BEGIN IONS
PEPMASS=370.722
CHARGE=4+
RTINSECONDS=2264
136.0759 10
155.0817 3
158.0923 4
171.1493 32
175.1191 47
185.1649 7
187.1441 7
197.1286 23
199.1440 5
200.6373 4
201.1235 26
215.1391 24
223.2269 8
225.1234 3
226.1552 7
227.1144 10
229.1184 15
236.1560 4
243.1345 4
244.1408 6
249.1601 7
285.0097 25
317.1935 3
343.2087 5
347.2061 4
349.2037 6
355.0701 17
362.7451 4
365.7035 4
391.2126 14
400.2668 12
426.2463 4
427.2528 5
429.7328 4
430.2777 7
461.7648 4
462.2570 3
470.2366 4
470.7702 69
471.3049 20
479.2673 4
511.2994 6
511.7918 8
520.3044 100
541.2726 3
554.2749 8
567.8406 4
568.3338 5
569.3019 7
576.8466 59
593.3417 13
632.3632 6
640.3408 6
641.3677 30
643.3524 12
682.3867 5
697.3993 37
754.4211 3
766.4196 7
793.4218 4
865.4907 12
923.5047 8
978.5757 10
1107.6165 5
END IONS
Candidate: unidentified
Measured neutral mass: 1478.859 Da

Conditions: The analysed material came from Cajanus cajan. The sample: material: leaf. The proteins had been digested by trypsin. Source instrument: Q Exactive HF.